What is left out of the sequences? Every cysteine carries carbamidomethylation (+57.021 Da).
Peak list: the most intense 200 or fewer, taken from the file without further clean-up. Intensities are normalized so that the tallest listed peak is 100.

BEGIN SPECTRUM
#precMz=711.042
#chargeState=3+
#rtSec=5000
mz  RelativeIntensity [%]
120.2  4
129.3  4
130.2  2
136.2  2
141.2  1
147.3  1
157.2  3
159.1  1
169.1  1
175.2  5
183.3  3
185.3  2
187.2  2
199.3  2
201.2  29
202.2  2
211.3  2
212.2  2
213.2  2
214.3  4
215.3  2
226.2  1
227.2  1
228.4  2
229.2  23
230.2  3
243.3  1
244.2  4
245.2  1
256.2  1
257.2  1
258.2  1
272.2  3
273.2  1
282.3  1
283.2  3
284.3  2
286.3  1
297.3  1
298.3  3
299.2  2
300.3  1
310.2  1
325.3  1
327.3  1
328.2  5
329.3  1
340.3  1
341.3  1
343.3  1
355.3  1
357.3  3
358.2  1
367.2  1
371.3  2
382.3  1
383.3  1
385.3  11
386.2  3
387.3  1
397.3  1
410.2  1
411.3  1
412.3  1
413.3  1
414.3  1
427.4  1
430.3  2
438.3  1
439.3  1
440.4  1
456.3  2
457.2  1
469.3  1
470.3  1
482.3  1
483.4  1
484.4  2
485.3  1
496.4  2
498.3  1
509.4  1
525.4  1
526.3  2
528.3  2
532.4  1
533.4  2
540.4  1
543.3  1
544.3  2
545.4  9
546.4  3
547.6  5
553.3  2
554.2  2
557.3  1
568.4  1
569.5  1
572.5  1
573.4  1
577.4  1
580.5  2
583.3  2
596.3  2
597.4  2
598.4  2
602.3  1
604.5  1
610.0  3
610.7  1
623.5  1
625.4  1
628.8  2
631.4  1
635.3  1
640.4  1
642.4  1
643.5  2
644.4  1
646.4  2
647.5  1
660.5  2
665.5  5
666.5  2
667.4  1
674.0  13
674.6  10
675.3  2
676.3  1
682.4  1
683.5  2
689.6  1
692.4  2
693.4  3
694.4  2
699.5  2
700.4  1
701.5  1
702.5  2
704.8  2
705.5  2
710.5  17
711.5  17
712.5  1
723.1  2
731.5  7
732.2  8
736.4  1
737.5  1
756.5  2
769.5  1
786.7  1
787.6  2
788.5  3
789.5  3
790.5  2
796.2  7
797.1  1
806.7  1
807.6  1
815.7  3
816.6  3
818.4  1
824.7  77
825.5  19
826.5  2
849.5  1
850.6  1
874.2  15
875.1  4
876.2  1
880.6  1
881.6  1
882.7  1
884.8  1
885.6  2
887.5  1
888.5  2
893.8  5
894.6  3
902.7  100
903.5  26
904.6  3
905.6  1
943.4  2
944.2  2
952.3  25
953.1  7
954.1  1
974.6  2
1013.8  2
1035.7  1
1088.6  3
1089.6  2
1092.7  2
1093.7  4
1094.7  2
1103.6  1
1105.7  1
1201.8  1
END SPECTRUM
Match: DLVGVGEDQINAFLDTLRR
Conf.: confident
Other possibilities: n/a
Elemental formula: C92H151N27O31
Intensity explained: 47%
Bond coverage: 11 of 18
Organism: Exaiptasia diaphana
Peak identities: 902.7 y16 2+, 824.7 y14 2+, 201.2 a2, 952.3 y17 2+, 229.2 b2, 874.2 y15 2+, 674.0 y11 2+, 385.3 b4, 545.4 y4, 796.2 y13 2+, 731.5 y12 2+, 328.2 b3, 175.2 y1, 120.2 Imm-F, 386.2 b4 13C, 610.0 y10 2+, 157.2 y1-H2O, 1088.6 y9-NH3, 546.4 y4 13C, 357.3 a4, 553.3 y9 2+, 484.4 b5, 1089.6 y9-NH3 13C

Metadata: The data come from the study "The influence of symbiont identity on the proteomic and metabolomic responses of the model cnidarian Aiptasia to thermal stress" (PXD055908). Sample from Exaiptasia diaphana. Sample details: material: host tissue fraction (symbionts removed). enzyme=trypsin. These are HCD spectra acquired on Orbitrap Fusion Lumos. The fragment scans are low resolution (about ±0.5 m/z).